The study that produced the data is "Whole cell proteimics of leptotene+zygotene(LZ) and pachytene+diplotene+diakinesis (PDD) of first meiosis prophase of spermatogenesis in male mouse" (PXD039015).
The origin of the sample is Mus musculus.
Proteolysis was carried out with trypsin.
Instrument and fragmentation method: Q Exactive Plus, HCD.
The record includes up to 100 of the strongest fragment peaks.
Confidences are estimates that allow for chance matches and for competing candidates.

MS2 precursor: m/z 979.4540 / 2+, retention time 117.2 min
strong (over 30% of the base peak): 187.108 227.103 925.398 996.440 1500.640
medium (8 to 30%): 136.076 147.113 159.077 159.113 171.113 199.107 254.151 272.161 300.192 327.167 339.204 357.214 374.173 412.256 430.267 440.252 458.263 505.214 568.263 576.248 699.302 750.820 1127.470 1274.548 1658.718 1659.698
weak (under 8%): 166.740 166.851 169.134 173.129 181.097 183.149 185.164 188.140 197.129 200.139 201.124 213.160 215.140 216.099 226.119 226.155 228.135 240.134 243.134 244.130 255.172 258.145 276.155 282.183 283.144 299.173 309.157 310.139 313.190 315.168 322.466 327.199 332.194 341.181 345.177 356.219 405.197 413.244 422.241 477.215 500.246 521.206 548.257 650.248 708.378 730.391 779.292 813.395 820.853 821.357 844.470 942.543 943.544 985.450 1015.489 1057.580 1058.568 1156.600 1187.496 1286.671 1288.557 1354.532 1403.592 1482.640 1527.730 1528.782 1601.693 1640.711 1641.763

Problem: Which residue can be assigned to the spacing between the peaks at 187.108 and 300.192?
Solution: Observed difference: 113.084. Matching residue: leucine or isoleucine (L/I). Residue mass: 113.084.

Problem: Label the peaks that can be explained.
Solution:
- y_1 +K, 147.113
- y_2 +E, 276.155
- y_3 +E, 405.197
- y_4 +Y, 568.263
- y_5 +M, 699.302
- y_7 +PE, 925.398
- y_8 +A, 996.440
- y_9 +M, 1127.470
- y_10 +F, 1274.548
- y_11 +E, 1403.592
- y_12 +P, 1500.640
- y_12 2+, 750.820
- y_13 +T, 1601.693
- y_14 +G, 1658.718
- b_2 +SV, 187.108
- b_3 +I, 300.192
- b_4 +G, 357.214
- b_5 +T, 458.263
- y_2-H2O, 258.145
- y_12-H2O, 1482.640
- y_14-H2O, 1640.711
- y_14-H2O 2+, 820.853
- y_14-NH3 2+, 821.357
- b_3-H2O, 282.183
- b_4-H2O, 339.204
- b_5-H2O, 440.252
- b_10-H2O, 1015.489
- a_2, 159.113
- a_5, 430.267
- int. GT, 159.077
- int. IG, 171.113
- int. TP-H2O, 181.097
- int. VI-CO, 185.164
- int. TP, 199.107
- int. VI, 213.160
- int. PE, 227.103
- int. IGT-H2O, 254.151
- int. IGT, 272.161
- int. PEF, 374.173
- int. PEFM, 505.214
- int. PEMY, 521.206
- int. PEFMA, 576.248
- int. PEMYE, 650.248
- int. PEMYEE, 779.292
- imm(Y), 136.076

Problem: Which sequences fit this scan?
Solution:
1. SVIGTPEFMAPEMYEEK - firm, 99%

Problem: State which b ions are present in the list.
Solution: b2, b3, b4 and b5.

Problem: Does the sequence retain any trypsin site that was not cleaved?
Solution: No missed cleavages.